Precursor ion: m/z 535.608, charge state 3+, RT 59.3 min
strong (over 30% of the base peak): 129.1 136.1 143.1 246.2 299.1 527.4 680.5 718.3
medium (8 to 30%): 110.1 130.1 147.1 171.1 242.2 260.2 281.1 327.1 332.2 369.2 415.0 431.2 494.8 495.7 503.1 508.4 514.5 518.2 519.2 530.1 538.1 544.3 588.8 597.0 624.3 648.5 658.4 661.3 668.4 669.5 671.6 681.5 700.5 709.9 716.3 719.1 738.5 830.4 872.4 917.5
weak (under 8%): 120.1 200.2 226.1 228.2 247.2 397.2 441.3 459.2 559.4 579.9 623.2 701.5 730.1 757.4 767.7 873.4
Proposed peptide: KW(+3.99)QTM(+15.99)IEAHVDVK, probability 80%
Measured neutral mass: 1603.802 Da
Assigned peaks: 147.1 = y1, 246.2 = y2, 299.1 = y5 2+, 668.4 = y6, 579.9 = y10 2+, 623.2 = b10 2+, 680.5 = b11 2+, 129.1 = y1-H2O, 228.2 = y2-H2O, 110.1 = Imm-H

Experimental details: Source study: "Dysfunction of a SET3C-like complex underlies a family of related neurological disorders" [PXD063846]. Sample source (organism): Mus musculus. For digestion, trypsin was used. The technique used to fragment the peptides was HCD. The fragment scans are low resolution (about ±0.5 m/z).